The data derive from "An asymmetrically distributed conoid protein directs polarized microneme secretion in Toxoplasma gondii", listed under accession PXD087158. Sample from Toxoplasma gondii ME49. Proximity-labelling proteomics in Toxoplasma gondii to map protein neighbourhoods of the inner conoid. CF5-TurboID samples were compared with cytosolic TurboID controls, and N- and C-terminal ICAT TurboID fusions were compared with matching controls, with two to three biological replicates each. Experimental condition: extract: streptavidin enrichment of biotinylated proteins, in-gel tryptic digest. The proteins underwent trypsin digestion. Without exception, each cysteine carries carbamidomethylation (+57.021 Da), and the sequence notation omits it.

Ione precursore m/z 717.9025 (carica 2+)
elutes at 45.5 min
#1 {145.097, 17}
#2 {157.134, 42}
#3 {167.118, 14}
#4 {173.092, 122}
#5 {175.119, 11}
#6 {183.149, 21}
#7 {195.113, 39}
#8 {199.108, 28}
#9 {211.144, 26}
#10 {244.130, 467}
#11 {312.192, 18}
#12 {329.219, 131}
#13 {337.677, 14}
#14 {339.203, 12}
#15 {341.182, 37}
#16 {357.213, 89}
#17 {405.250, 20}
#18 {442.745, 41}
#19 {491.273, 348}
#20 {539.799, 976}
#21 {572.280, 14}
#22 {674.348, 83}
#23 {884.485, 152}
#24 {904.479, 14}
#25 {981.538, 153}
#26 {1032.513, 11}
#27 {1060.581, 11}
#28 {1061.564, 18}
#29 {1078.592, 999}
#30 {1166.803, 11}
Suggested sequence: TAAIPPPLPSSVER (confidence 99%)
Modified residues: none | Precursor mass error: +1.8 ppm | Bonds covered: 7 of 13 | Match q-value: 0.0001 | Protein match: pyruvate carboxylase (TGME49_284190, S8F846) | Position in protein: 709-722 | Order not shown by the fragments: T1-A2, P7-L8, P9-E13
Explained peaks: y10 (1078.592), y10^2+ (539.799), b3 (244.130), y9^2+ (491.273), y9 (981.538), y8 (884.485), a4 (329.219), b2 (173.092), b4 (357.213), y6 (674.348), y8^2+ (442.745), int(PP) (195.113), int(IP) (211.144), int(IP-28) (183.149), int(IPPP) (405.250), y10-17 (1061.564), a2 (145.097), int(PP-28) (167.118), b4-18 (339.203), y10-18 (1060.581), y1 (175.119)